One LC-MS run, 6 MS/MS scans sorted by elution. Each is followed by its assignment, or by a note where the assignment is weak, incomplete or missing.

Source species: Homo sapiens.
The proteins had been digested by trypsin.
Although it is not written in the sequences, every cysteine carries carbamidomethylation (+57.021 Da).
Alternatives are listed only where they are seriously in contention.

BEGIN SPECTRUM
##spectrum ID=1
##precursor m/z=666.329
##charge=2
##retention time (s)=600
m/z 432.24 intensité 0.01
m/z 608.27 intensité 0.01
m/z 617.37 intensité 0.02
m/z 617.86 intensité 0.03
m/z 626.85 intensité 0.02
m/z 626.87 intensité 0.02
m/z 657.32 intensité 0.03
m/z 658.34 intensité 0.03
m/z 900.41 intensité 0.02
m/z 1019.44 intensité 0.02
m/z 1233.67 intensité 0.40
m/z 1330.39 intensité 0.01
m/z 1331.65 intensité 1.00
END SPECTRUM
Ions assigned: 432.24 (y4) | 658.34 (y6) | 1019.44 (y9) | 900.41 (b7) | 657.32 (precursor-H2O^2) | 1331.65 (precursor)
Candidate peptides:
- RRPPS[Phospho]PEPSTK [90%]
Theoretical neutral mass: 1330.6395 Da | Protein match: Spectrin beta chain, non-erythrocytic 1 (SPTBN1, Q01082) | Order not fixed by the main ion series: P3-S5, P6-E7, P8-K11

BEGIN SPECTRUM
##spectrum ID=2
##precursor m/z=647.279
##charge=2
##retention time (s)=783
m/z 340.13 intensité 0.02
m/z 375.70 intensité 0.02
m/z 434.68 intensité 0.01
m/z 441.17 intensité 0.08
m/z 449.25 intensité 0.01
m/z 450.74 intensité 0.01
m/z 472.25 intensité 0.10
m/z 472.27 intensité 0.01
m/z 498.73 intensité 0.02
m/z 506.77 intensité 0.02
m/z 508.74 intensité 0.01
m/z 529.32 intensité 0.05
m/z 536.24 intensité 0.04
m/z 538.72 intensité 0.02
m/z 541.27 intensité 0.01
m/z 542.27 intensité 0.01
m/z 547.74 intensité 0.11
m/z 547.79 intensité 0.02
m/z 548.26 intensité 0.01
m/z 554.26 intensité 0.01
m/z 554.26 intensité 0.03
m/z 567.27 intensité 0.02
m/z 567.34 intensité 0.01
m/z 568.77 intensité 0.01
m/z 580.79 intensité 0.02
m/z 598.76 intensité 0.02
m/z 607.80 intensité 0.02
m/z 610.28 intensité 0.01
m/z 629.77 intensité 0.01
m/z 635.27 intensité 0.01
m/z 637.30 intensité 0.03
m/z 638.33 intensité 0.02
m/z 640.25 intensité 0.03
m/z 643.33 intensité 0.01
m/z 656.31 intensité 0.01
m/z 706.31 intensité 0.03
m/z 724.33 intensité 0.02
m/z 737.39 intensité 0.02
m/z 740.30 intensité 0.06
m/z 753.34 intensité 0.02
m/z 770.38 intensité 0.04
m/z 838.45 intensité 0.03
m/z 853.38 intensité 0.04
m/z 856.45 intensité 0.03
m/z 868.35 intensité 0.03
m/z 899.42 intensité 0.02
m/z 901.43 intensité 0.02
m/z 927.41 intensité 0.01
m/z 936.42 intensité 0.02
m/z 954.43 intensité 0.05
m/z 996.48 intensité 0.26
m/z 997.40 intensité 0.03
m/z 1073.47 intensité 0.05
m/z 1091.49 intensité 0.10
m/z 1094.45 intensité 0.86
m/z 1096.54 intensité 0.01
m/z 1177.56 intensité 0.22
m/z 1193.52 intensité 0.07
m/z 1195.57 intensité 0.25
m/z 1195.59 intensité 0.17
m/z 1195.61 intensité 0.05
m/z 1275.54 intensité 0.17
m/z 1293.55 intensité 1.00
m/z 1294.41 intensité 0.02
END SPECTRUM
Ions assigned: 472.25 (y6) | 740.30 (y8) | 853.38 (y9) | 954.43 (y10) | 1091.49 (y11) | 340.13 (b3) | 441.17 (b4) | 554.26 (b5) | 541.27 (y7-H3PO4) | 856.45 (y10-H3PO4) | 936.42 (y10-H2O) | 1073.47 (y11-H2O) | 536.24 (b5-H2O) | 637.30 (b6-H2O) | 1293.55 (precursor)
Candidate peptides:
- SDHTLTS[Phospho]PGGGGK [70%]
- SDHTLT[Phospho]SPGGGGK [20%]
The doubt is over which residue is modified.
Protein match: Nuclear receptor corepressor 2 (NCOR2, Q9Y618)

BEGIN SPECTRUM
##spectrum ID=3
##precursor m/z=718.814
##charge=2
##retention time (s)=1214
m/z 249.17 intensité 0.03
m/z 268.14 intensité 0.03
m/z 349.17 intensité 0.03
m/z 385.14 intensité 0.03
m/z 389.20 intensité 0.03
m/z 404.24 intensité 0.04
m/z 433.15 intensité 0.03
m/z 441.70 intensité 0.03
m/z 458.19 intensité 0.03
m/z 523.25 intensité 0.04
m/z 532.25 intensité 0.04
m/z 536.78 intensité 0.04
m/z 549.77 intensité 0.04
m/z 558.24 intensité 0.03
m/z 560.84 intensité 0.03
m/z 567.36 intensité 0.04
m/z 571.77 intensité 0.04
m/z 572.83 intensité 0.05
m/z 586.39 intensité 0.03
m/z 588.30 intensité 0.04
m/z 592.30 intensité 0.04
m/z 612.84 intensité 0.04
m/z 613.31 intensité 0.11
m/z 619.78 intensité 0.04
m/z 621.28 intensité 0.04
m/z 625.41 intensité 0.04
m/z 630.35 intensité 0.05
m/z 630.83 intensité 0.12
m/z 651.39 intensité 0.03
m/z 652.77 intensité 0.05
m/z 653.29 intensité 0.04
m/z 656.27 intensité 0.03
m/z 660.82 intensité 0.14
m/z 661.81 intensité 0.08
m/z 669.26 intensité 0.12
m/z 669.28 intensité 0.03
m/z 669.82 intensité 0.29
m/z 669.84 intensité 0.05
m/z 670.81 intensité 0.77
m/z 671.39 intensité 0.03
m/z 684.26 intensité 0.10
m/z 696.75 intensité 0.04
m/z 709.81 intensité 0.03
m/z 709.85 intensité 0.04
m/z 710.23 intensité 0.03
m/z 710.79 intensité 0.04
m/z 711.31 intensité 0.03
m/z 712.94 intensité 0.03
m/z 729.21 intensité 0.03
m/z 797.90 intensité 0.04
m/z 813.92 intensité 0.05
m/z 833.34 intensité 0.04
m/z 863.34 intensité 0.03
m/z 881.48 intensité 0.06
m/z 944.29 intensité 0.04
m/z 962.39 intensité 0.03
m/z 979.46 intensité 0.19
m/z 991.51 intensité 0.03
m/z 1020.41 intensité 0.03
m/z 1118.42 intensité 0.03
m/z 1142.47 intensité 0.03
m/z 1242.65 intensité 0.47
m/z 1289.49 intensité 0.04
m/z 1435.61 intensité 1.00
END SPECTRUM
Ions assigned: 441.70 (y7^2) | 979.46 (y8) | 684.26 (b5) | 881.48 (y8-H3PO4) | 532.25 (y9-NH3^2) | 588.30 (y10-H2O^2) | 656.27 (a5) | 669.82 (precursor-H3PO4^2) | 709.81 (precursor-H2O^2)
Candidate peptides:
- Y[Phospho]ITPESS[Phospho]PVRK [40%]
- YIT[Phospho]PESS[Phospho]PVRK [30%]
- Y[Phospho]ITPES[Phospho]SPVRK [10%]
- YIT[Phospho]PES[Phospho]SPVRK [10%]
The doubt is over which residue is modified.
Protein match: TBC1 domain family member 16 (TBC1D16, Q8TBP0)

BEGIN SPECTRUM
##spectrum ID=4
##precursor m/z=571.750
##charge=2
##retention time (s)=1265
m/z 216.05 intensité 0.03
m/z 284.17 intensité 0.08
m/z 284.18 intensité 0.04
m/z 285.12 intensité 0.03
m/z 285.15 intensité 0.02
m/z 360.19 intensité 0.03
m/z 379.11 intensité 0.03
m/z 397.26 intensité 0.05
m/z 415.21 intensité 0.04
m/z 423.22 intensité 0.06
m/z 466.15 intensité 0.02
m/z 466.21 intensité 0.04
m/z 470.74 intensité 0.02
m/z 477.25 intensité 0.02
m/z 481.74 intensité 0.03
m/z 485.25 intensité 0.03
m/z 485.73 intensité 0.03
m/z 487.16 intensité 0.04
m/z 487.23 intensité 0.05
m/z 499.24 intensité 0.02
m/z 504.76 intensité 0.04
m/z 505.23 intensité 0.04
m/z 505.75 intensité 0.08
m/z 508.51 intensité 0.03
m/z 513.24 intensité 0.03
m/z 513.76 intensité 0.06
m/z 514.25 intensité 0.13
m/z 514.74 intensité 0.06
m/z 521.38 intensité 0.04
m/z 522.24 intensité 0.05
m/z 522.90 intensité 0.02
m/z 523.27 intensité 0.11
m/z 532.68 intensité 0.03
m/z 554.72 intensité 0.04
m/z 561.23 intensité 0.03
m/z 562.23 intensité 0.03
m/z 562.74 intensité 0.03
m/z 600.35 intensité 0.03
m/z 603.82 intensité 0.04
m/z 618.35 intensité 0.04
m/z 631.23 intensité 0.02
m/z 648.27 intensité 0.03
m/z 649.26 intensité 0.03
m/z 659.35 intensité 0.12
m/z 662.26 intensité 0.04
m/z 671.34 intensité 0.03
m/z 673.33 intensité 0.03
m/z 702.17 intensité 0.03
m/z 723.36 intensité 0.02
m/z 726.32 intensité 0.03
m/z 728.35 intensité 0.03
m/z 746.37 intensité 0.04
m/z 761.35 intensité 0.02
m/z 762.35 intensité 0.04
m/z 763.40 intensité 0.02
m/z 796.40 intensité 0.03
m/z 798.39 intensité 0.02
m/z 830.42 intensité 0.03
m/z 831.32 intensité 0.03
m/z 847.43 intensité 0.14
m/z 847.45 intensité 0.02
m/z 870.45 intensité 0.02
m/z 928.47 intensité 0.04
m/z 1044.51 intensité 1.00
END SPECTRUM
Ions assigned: 284.17 (y2) | 397.26 (y3) | 659.35 (y5) | 847.43 (y7) | 830.42 (y7-NH3) | 415.21 (y7-H2O^2) | 285.12 (b3-H3PO4) | 648.27 (b6-H3PO4) | 761.35 (b7-H3PO4) | 562.74 (precursor-H2O^2)
Candidate peptides:
- S[Phospho]QSTFDIHK [95%]
Theoretical neutral mass: 1141.4805 Da | Protein match: Chromodomain-helicase-DNA-binding protein 8 (CHD8, Q9HCK8) | Order not fixed by the main ion series: S1-Q2, S3-T4, F5-D6, H8-K9

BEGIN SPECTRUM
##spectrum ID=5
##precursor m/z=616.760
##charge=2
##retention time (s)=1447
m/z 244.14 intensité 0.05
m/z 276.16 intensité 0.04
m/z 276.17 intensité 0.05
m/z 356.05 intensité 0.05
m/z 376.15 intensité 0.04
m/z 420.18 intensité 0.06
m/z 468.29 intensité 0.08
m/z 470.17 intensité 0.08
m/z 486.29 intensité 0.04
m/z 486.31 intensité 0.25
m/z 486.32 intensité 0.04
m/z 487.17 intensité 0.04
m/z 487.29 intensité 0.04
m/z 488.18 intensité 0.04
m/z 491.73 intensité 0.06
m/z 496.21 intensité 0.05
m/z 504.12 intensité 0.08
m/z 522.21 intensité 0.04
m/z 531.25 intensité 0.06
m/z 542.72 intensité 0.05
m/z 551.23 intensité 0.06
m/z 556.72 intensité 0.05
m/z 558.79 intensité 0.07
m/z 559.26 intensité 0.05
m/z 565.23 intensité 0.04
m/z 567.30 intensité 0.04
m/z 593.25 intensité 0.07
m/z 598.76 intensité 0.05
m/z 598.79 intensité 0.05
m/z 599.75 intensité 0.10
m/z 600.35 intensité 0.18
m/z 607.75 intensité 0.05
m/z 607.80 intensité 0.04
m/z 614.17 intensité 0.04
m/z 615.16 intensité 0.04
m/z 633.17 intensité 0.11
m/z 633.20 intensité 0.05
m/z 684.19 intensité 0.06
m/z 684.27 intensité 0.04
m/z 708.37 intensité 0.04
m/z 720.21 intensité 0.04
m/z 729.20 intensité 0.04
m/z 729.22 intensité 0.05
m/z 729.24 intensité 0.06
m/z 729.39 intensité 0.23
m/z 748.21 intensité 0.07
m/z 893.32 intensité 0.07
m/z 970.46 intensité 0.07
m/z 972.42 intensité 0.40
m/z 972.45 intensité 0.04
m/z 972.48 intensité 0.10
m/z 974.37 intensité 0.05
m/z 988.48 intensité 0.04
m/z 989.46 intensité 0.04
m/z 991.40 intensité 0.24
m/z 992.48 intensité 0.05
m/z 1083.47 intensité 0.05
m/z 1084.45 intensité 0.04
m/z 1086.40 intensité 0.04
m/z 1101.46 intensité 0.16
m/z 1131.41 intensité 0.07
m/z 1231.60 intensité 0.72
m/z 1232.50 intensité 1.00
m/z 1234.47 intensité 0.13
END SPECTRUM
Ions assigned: 276.16 (y2) | 486.31 (y4) | 600.35 (y5) | 729.39 (y6) | 972.42 (y7) | 1101.46 (y8) | 551.23 (y8^2) | 504.12 (b3) | 633.17 (b4) | 468.29 (y4-H2O) | 1083.47 (y8-H2O) | 1084.45 (y8-NH3) | 542.72 (y8-NH3^2) | 615.16 (b4-H2O) | 729.20 (b5-H2O) | 607.75 (precursor-H2O^2) | 1232.50 (precursor)
Candidate peptides:
- MEY[Phospho]ENPITR [99%]
Theoretical neutral mass: 1231.4944 Da | Protein match: DNA excision repair protein ERCC-6-like (ERCC6L, Q2NKX8) | Order not fixed by the main ion series: P6-I7, T8-R9

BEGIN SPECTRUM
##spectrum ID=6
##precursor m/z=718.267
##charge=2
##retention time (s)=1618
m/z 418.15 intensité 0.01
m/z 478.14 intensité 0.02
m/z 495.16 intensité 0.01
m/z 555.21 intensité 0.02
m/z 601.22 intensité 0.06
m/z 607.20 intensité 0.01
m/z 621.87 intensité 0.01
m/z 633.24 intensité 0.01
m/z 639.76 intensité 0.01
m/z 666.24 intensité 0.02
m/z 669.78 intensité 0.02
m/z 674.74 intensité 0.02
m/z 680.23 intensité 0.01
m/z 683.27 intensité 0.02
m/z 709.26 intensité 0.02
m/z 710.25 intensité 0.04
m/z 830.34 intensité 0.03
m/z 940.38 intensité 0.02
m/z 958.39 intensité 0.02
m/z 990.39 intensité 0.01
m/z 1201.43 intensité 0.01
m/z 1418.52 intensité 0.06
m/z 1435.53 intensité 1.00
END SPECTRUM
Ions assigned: 418.15 (y2) | 555.21 (y3) | 683.27 (y4) | 830.34 (y5) | 958.39 (y6) | 1201.43 (y7) | 601.22 (y7^2) | 674.74 (y8^2) | 478.14 (b3) | 666.24 (y4-NH3) | 709.26 (precursor-H2O^2) | 1435.53 (precursor)
Candidate peptides:
- SFY[Phospho]QFQHY[Phospho]R [99%]
Theoretical neutral mass: 1434.5159 Da | Protein match: Exosome RNA helicase MTR4 (MTREX, P42285) | Order not fixed by the main ion series: Y8-R9